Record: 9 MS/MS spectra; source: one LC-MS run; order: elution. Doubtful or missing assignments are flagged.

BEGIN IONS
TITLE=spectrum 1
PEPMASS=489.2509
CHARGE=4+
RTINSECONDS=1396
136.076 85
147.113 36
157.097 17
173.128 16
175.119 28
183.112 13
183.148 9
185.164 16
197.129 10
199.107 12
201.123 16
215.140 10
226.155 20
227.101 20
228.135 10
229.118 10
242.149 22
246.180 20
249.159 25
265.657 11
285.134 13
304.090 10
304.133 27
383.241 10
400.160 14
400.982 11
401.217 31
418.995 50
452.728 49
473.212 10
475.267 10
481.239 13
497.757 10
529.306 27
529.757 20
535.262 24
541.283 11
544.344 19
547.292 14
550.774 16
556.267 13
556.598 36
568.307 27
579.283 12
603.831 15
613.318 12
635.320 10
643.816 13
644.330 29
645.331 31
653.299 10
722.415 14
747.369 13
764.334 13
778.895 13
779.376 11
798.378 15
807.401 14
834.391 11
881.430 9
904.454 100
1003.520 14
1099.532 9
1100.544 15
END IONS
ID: AKDVPGVEVLM(+15.99)EQHQTR at M+1 - 0.90
Peak assignments: 175.12: y1, 541.28: y4, 798.38: y6, 473.21: y7^2, 529.76: y8^2, 579.28: y9^2, 643.82: y10^2, 568.31: b6, 497.76: y8-CH4SO^2, 547.29: y9-CH4SO^2, 183.11: b2-NH3, 199.11: b4-NH3^2, 881.43: b16-NH3^2

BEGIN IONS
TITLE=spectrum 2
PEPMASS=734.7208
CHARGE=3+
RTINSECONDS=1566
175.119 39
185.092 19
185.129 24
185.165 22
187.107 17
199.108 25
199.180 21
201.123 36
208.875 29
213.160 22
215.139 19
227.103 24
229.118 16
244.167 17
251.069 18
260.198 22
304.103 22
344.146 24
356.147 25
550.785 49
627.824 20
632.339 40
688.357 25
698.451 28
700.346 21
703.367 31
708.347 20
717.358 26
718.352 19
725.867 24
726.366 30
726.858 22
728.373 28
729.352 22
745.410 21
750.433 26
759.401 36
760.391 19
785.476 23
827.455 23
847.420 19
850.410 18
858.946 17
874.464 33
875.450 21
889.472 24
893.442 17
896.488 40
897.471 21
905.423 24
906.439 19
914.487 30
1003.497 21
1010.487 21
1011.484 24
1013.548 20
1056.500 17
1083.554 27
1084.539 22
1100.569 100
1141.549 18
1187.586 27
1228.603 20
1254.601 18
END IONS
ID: KLAAVNTESVSPEELTQQQK at M+2 - 0.90
Peak assignments: 632.34: y5, 745.41: y6, 874.46: y7, 1003.50: y8, 1100.57: y9, 550.79: y9^2, 1187.59: y10, 827.46: b8, 914.49: b9, 1013.55: b10, 728.37: b14^2, 850.41: y15-H2O^2, 896.49: b9-H2O, 897.47: b9-NH3, 1083.55: b11-NH3, 356.15: int. PEE

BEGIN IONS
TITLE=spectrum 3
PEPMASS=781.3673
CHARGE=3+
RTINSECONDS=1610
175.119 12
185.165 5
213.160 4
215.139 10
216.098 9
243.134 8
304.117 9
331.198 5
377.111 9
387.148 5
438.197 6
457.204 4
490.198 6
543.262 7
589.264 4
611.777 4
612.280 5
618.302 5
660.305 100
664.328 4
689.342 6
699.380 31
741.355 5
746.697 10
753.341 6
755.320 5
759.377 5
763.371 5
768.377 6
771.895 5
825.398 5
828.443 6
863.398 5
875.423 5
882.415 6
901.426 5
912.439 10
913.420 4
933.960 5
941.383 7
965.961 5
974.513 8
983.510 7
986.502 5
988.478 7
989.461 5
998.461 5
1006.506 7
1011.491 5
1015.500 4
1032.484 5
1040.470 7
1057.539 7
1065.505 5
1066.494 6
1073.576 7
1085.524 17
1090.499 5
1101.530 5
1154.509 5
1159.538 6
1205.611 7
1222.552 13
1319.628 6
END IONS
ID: M(+15.99)DQVHQWVNTPSSDPAGLGER at M+2 - 0.98
Peak assignments: 175.12: y1, 699.38: y7, 901.43: y9, 988.48: y10, 1085.52: y11, 543.26: y11^2, 490.20: b4, 755.32: b6, 941.38: b7, 1040.47: b8, 1154.51: b9

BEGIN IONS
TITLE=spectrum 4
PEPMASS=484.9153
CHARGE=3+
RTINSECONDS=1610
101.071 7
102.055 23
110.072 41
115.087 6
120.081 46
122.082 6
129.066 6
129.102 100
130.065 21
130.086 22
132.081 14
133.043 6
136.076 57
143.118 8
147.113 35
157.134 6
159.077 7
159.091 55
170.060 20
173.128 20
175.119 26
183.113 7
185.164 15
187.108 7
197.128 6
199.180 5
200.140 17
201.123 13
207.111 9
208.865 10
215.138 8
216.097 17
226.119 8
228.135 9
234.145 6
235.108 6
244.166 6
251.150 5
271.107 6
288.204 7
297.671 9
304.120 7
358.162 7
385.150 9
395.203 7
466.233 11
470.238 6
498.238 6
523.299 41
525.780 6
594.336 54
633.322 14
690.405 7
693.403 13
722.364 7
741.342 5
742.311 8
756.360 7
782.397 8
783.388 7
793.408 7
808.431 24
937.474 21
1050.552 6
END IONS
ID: WTNLEDVAGYRK at M+1 - 0.99
Peak assignments: 147.11: y1, 523.30: y4, 594.34: y5, 297.67: y5^2, 693.40: y6, 808.43: y7, 937.47: y8, 1050.55: y9, 525.78: y9^2, 633.32: y11^2, 129.10: y1-H2O, 130.09: y1-NH3, 385.15: b3-NH3, 498.24: b4-NH3, 742.31: b6-NH3, 228.14: int. VAG, 358.16: int. LED, 102.06: E immonium, 136.08: Y immonium, 159.09: W immonium

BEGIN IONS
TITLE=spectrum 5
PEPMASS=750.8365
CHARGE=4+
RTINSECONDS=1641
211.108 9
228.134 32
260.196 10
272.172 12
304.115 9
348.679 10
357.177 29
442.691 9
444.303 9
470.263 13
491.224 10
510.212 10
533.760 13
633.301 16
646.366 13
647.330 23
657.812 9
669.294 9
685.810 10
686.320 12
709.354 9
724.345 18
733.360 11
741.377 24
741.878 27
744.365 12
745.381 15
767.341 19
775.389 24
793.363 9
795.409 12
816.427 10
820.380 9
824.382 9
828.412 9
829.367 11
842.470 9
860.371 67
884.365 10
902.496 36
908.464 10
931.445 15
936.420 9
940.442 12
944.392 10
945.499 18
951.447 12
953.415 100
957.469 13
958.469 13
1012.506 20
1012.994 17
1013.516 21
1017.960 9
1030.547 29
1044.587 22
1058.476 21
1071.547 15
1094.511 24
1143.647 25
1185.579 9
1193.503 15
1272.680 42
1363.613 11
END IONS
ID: M(+15.99)DKHPVC(+57.02)PIWGEYGYC(+57.02)QTDSDIRR at M+1 - 0.90
Peak assignments: 444.30: y3, 646.37: y5, 685.81: y11^2, 767.34: y12^2, 860.37: y14^2, 953.42: y15^2, 1058.48: y17^2, 724.35: b6, 884.37: b7, 442.69: b7^2, 491.22: b8^2, 1094.51: b9, 744.37: y6-NH3, 510.21: b4-H2O, 820.38: b7-CH4SO, 304.12: int. TDS

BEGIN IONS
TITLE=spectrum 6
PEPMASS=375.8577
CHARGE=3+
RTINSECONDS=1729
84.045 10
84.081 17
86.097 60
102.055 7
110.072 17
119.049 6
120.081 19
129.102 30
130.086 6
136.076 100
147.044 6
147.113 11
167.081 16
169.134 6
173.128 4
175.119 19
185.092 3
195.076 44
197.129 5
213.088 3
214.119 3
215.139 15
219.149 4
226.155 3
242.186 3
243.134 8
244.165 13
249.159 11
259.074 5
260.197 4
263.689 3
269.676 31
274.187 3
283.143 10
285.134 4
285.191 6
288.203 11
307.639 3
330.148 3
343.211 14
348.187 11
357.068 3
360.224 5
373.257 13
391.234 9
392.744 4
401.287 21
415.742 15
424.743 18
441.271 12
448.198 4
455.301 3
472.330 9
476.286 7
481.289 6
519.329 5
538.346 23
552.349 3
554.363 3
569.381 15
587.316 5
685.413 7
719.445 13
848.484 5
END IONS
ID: EM(+15.99)YFHLIR at M+1 - 0.99
Peak assignments: 175.12: y1, 288.20: y2, 401.29: y3, 538.35: y4, 269.68: y4^2, 685.41: y5, 343.21: y5^2, 848.48: y6, 424.74: y6^2, 213.09: b2-CH4SO, 259.07: b2-H2O, 102.06: a1, 285.13: int. FH, 448.20: int. YFH, 84.05: E-H2O immonium, 86.10: L/I immonium, 110.07: H immonium, 120.08: F immonium, 136.08: Y immonium

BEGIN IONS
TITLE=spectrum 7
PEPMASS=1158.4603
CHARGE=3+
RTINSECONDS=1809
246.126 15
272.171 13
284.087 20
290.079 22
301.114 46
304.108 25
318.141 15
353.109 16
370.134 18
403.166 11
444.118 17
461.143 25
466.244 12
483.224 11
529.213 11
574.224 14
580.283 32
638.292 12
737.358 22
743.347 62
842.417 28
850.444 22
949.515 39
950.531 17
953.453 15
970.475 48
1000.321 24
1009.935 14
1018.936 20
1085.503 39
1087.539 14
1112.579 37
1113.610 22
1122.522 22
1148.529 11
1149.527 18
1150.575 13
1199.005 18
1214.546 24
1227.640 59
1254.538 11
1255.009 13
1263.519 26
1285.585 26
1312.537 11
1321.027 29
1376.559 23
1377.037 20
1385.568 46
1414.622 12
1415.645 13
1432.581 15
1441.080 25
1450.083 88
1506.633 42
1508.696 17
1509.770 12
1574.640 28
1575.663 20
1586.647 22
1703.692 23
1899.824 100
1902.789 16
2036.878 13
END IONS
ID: GNEC(+57.02)IEEDEC(+57.02)AEHPVEC(+57.02)EAEDQVYNSFGR at M+1 - 0.99
Peak assignments: 466.24: y4, 580.28: y5, 743.35: y6, 842.42: y7, 970.48: y8, 1085.50: y9, 1214.55: y10, 1285.59: y11, 1414.62: y12, 1574.64: y13, 1703.69: y14, 1899.82: y16, 2036.88: y17, 1018.94: y17^2, 1199.01: y20^2, 1263.52: y21^2, 1321.03: y22^2, 1385.57: y23^2, 1450.08: y24^2, 1506.63: y25^2, 1586.65: y26^2, 301.11: b3, 461.14: b4, 574.22: b5, 953.45: y8-NH3, 1009.94: y17-H2O^2, 1254.54: y21-H2O^2, 1255.01: y21-NH3^2, 1312.54: y22-NH3^2, 1376.56: y23-H2O^2, 1377.04: y23-NH3^2, 1441.08: y24-H2O^2, 284.09: b3-NH3, 444.12: b4-NH3, 290.08: int. EC(+57.02), 403.17: int. EC(+57.02)I

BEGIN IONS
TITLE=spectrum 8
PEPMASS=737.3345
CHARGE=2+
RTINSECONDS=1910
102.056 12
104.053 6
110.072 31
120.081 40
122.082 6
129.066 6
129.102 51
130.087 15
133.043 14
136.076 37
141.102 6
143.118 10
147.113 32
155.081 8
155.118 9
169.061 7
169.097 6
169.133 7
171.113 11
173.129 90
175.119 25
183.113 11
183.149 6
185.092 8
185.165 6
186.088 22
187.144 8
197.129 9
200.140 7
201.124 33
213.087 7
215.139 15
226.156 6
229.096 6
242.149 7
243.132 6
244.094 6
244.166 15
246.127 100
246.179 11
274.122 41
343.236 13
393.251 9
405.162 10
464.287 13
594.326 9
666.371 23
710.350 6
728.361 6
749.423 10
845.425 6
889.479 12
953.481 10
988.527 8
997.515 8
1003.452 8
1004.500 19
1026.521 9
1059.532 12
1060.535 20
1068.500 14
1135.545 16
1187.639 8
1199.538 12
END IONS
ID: C(+57.02)LMDGM(+15.99)GEVAFVK at M+1 - 0.99
Peak assignments: 147.11: y1, 246.18: y2, 393.25: y3, 464.29: y4, 749.42: y7, 953.48: y9, 1068.50: y10, 1199.54: y11, 274.12: b2, 405.16: b3, 129.10: y1-H2O, 130.09: y1-NH3, 889.48: y9-CH4SO, 1004.50: y10-CH4SO, 1135.55: y11-CH4SO, 133.04: a1, 246.13: a2, 102.06: E immonium, 104.05: M immonium, 120.08: F immonium

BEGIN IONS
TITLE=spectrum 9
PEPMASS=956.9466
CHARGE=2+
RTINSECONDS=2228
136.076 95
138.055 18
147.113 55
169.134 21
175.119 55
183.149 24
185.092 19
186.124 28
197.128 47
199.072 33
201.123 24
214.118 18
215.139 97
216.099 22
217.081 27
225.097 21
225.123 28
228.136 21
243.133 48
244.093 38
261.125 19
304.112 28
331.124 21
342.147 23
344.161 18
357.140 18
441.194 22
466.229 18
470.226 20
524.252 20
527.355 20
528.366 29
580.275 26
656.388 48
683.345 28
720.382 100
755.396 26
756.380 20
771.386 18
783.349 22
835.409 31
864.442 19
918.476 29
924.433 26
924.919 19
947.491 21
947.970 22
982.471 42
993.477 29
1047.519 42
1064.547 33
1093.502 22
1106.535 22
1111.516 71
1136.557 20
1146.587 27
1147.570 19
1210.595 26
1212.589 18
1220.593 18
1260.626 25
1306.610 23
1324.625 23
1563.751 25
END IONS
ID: EIESENVEFDPVMM(+15.99)VK at M+1 - 0.50; EIESENVEFDPVM(+15.99)MVK at M+1 - 0.50
Too few site-determining ions to place the modification firmly.
Peak assignments (best match): 147.11: y1, 524.25: y4, 720.38: y6, 835.41: y7, 982.47: y8, 1111.52: y9, 1210.60: y10, 1324.63: y11, 243.13: b2, 918.48: y8-CH4SO, 1047.52: y9-CH4SO, 1093.50: y9-H2O, 1146.59: y10-CH4SO, 1260.63: y11-CH4SO, 1306.61: y11-H2O, 225.12: b2-H2O, 441.19: b4-H2O, 783.35: b7-H2O, 215.14: a2, 331.12: int. SEN

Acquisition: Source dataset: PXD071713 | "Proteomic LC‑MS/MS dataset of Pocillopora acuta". The specimen is from Pocillopora acuta. Sample details: material: whole larvae (pool of 10); time: stage 4 settler. Digest: trypsin. Data were collected with HCD fragmentation on Q Exactive HF.